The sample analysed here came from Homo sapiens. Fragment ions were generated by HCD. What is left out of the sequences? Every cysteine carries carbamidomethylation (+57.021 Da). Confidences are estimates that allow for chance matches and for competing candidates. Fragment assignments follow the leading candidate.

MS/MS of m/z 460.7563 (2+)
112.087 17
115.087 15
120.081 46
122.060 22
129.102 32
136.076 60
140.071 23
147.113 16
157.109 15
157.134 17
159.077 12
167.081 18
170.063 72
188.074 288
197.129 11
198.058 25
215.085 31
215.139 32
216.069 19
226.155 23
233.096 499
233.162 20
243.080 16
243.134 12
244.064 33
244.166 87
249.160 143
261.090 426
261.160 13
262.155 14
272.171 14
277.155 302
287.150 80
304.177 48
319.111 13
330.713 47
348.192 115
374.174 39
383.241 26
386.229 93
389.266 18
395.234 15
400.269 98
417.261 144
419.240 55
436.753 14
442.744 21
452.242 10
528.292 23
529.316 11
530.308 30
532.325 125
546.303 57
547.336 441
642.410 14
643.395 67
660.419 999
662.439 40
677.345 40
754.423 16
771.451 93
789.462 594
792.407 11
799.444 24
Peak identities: 147.11 y1; 244.17 y2; 400.27 y3; 547.34 y4; 660.42 y5; 330.71 y5 2+; 789.46 y6; 395.23 y6 2+; 261.09 b2; 374.17 b3; 677.35 b5; 129.10 y1-H2O; 226.16 y2-H2O; 383.24 y3-NH3; 530.31 y4-NH3; 643.40 y5-NH3; 771.45 y6-H2O; 386.23 y6-H2O 2+; 243.08 b2-H2O; 233.10 a2; 452.24 precursor-NH3 2+; 215.14 EL-CO internal; 243.13 EL internal; 261.16 LF internal; 304.18 FR internal; 417.26 LFR internal; 546.30 ELFR internal; 112.09 immonium R-NH3; 120.08 immonium F
Assignment: MELFRPK
ID confidence: 99%
PTMs: none | Elemental formula: C42H69N11O10S | Calculated monoisotopic mass: 919.4950 Da | Mass error: +3.4 ppm | Share of listed intensity explained: 70% | Bonds covered: 6 of 6 | From protein: DNA damage-binding protein 1 (DDB1, Q16531) | Taxon: Homo sapiens | Observed mass: 919.498 Da | Residues the ladder does not order: none